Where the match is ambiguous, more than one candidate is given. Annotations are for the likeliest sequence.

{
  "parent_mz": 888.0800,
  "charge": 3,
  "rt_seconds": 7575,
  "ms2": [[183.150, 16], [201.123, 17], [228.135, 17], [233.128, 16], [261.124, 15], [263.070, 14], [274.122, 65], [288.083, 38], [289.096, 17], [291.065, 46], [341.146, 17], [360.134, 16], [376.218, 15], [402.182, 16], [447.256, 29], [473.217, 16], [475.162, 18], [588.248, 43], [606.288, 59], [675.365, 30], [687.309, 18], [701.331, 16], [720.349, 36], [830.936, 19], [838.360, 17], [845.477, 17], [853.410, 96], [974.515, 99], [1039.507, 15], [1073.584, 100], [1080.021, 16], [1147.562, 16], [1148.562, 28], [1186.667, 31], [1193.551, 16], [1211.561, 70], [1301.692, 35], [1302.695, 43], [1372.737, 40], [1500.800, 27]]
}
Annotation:
- y2-NH3, 201.123
- b2, 288.083
- int(C[Carbamidomethyl]QA), 360.134
- y4, 376.218
- int(IC[Carbamidomethyl]Q), 402.182
- y5, 447.256
- int(IC[Carbamidomethyl]QA), 473.217
- int(C[Carbamidomethyl]QAD), 475.162
- y7, 675.365
- y9, 845.477
- y10, 974.515
- y11, 1073.584
- y12, 1186.667
- y13, 1301.692
- y13 iso1, 1302.695
- y14, 1372.737
- y15, 1500.800
Rank 1: [Carbamyl]-EDGEDTAKIC[Carbamidomethyl]QADIVEAVDIASAAK
Estimated confidence: probable, 90%
Modified residues: carbamylation on the N-terminus and carbamidomethylation on C10 | Formula: C109H180N30O45S | Calculated mass: 2661.2440 Da | Mass error: -9.7 ppm | Bond coverage: 11 of 24 | Neutral mass: 2661.218 Da

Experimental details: The material is from Homo sapiens. The sample: material: cord blood-derived erythroid cells; fraction: SCX fraction 1; method: Q Exactive, label-free. Which fragmentation method? HCD.